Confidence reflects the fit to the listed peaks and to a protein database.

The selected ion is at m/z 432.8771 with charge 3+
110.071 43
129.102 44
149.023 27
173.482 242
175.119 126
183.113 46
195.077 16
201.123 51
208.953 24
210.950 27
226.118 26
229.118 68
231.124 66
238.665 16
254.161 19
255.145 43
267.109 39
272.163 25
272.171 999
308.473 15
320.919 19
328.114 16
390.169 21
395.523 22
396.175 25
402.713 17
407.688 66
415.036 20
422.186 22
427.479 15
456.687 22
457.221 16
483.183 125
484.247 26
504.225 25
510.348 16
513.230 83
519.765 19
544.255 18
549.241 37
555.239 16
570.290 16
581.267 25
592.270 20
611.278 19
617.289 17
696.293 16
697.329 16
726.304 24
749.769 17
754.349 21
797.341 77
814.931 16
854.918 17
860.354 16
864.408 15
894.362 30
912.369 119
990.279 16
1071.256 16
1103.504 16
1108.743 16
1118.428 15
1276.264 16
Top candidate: LDADKHETDPR - high, 99%
Elemental formula: C53H85N17O21
Precursor error: -0.9 ppm
Share of listed intensity explained: 54%
Bond coverage: 6 of 10
Protein match: Acireductone dioxygenase (CHLRE_12g542850v5, A8IY04)
Species: Chlamydomonas reinhardtii
Observed mass: 1295.609 Da
Labelled peaks: 175.119 [y1], 272.171 [y2], 617.289 [y5], 754.349 [y6], 592.270 [y10^2], 229.118 [b2], 513.230 [b9^2], 254.161 [y2-H2O], 255.145 [y2-NH3], 504.225 [b9-H2O^2], 201.123 [a2], 272.163 [a3], 267.109 [internal HE], 483.183 [internal HETD], 110.071 [H immonium]

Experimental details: Source organism: Chlamydomonas reinhardtii. Proteolytic enzyme: trypsin. Precursors were fragmented using HCD; instrument: Orbitrap Fusion.